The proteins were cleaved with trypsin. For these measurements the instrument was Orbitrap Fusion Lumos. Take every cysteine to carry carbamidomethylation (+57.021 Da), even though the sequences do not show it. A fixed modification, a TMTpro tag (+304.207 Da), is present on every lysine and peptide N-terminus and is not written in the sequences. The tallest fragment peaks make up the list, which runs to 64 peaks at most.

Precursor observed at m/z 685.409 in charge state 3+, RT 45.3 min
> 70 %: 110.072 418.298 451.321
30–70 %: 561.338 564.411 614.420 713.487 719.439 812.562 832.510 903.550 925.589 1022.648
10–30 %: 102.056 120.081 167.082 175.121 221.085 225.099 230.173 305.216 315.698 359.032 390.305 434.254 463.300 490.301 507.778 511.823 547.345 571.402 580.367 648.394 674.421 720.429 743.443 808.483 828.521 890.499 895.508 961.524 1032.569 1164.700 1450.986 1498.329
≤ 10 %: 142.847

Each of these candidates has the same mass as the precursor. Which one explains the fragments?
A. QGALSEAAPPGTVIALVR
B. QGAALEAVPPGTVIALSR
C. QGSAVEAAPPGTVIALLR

Pick A, QGALSEAAPPGTVIALVR. Matches among the b and y ions: 15 for A, 3 for B and 2 for C.

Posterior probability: 0.99
What each peak is: 102.06 Imm-E; 175.12 y1; 305.22 cleaved tag; 463.30 y9^2; 490.30 b2; 511.82 y10^2; 547.35 y11^2; 561.34 b3; 571.40 y5; 674.42 b4; 743.44 b5-18; 828.52 y8; 890.50 b6; 925.59 y9; 961.52 b7; 1022.65 y10; 1032.57 b8; 1164.70 y12